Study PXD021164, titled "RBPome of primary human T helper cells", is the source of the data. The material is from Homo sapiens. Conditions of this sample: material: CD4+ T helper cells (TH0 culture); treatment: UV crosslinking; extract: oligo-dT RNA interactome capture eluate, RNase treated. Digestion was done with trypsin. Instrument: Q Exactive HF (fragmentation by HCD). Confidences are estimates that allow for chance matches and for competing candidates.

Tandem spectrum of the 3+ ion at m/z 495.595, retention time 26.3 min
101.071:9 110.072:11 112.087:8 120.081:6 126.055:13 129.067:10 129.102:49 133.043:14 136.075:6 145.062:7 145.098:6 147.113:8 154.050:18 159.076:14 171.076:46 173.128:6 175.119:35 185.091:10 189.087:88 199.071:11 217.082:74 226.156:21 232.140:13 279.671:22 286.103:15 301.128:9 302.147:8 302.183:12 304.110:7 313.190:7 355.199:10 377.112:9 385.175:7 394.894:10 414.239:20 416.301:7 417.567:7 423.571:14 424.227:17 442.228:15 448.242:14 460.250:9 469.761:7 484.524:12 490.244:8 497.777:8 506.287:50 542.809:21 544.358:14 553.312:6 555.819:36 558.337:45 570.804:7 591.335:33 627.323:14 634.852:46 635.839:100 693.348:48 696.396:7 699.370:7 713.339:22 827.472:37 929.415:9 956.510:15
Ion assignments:
y1 +K: 147.11
y3 +LR: 416.30
y4 +Q: 544.36
y6 +PE[Carbamidomethyl]: 827.47
y6++: 414.24
y7 +E: 956.51
y8++ +K: 542.81
y9++ +P: 591.34
y10++ +S: 634.85
y10+++: 423.57
y11++ +E: 699.37
b2 +SE: 217.08
b3 +S: 304.11
y1-H2O: 129.10
y7-H2O++: 469.76
b2-H2O: 199.07
b3-H2O: 286.10
a2: 189.09
internal-SPK: 313.19
internal-PKE: 355.20
internal-ESPK: 442.23
imm. Q: 101.07
imm. R-NH3: 112.09
Likeliest peptide: SESPKEPE[Carbamidomethyl]QLRK - 0.75; anything else - 0.25
Precursor neutral mass: 1483.763 Da